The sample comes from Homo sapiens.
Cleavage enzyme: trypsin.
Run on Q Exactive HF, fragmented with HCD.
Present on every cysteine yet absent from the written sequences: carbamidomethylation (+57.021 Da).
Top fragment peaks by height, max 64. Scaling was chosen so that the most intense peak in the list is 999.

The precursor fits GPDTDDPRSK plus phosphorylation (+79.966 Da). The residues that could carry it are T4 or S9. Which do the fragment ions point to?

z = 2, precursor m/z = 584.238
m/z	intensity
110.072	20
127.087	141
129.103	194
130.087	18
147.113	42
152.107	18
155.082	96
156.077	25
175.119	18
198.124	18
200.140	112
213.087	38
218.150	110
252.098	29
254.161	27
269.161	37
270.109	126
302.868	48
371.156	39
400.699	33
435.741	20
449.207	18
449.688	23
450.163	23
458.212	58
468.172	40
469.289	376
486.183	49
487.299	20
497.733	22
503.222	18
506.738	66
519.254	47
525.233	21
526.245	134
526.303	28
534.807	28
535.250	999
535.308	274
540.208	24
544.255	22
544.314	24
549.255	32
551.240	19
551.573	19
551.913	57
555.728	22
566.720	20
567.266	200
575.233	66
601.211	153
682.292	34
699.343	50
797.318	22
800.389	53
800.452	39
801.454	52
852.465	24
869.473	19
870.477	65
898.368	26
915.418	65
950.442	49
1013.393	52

S9, not T4, is consistent with b5 at 486.183, y4 at 567.266 and b6 at 601.211. The site is S9: GPDTDDPRS[Phospho]K.

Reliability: 99%
Marked peaks: [(147.113, "y1"), (567.266, "y4"), (682.292, "y5"), (797.318, "y6"), (898.368, "y7"), (449.688, "y7++"), (1013.393, "y8"), (555.728, "y9++"), (155.082, "b2"), (270.109, "b3"), (371.156, "b4"), (486.183, "b5"), (601.211, "b6"), (129.103, "y1-H2O"), (130.087, "y1-NH3"), (469.289, "y4-H3PO4"), (549.255, "y4-H2O"), (699.343, "y6-H3PO4"), (800.389, "y7-H3PO4"), (400.699, "y7-H3PO4++"), (915.418, "y8-H3PO4"), (458.212, "y8-H3PO4++"), (506.738, "y9-H3PO4++"), (252.098, "b3-H2O"), (468.172, "b5-H2O"), (127.087, "a2"), (535.250, "parent-H3PO4++"), (575.233, "parent-H2O++"), (213.087, "int. PD"), (254.161, "int. PR")]